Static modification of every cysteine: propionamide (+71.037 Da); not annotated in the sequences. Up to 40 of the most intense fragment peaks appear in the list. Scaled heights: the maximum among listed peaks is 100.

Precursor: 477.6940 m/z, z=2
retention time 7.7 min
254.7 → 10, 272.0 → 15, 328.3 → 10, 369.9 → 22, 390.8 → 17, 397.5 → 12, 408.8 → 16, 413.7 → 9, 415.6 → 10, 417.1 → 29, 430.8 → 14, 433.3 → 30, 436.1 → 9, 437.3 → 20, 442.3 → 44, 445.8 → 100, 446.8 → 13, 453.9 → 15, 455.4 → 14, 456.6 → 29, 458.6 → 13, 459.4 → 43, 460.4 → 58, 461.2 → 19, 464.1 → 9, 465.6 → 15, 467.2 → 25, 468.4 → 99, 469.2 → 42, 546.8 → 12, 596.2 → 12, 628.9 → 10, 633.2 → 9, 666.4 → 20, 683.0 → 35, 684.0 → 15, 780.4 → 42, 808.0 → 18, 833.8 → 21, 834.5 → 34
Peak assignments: 596.2 (y4) | 683.0 (y5) | 780.4 (y6) | 390.8 (y6++) | 272.0 (b2) | 468.4 (prec-H2O++) | 684.0 (y5 M+1)
Proposed peptides:
  CPSQCM(ox)K, 99%
Calculated mass: 953.3769 Da | Precursor error: -3.6 ppm | Share of listed intensity explained: 24% | Cleavages seen: 3 of 6 | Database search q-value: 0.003 | Precursor neutral mass: 953.373 Da | Order not fixed by the main ion series: Q4-K7

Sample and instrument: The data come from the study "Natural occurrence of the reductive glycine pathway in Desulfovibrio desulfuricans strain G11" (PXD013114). Species of origin: Desulfovibrio falkowii. The sample: strain: G11 (DSM 7057); material: cells; medium: heterotrophic (acetate/H2/CO2/sulphate); time: late exponential phase. Proteins were cut into peptides with trypsin. Setup: LTQ Orbitrap, CID. The fragment scans are low resolution (about ±0.5 m/z).